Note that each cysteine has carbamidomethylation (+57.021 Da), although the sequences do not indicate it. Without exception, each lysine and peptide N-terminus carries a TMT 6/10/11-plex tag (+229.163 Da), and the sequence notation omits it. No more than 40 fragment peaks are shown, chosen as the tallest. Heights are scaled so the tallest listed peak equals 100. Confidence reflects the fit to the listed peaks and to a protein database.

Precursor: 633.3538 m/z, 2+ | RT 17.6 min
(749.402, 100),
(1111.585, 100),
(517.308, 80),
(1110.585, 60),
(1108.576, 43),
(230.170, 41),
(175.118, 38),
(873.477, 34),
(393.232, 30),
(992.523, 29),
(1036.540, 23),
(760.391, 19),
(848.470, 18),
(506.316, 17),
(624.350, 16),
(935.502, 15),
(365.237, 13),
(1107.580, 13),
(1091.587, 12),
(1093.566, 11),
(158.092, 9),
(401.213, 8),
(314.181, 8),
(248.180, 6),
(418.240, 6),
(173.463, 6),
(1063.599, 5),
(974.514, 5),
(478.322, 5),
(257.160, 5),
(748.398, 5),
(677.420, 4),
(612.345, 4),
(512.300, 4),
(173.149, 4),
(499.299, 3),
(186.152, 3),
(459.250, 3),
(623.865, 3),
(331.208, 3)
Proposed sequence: YIQDVSGVR, very high
Mods: only the fixed ones; Error: -3.8 ppm; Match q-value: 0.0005; Protein: K Homology domain-containing protein (CTHT_0025510, G0S5Z9); Protein positions: 161-169; Neutral mass: 1264.693 Da
Peak annotations:
ion	m/z
y1-17	158.092
y1	175.118
cleaved tag	230.170
y2-17	257.160
y3-17	314.181
y3	331.208
a1	365.237
b1	393.232
y4-17	401.213
y4	418.240
a2	478.322
y5-18	499.299
b2	506.316
y5	517.308
prec-18^2	624.350
b4	749.402
y7	760.391
b5	848.470
y8	873.477
b6	935.502
b7-18	974.514
b7	992.523
a8	1063.599
b8	1091.587

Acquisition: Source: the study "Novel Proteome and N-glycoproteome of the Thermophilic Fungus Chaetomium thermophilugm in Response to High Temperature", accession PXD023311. Organism: Thermochaetoides thermophila. Recorded for this sample: strain: CGMCC 3.17990; material: mycelium; medium: CCM medium; time: 3 days growth; temperature: 30, 50 and 55 °C mixed in one TMT set; fraction: 5. Digestion protease: trypsin. Tandem mass spectra were obtained on Q Exactive Plus by means of HCD fragmentation.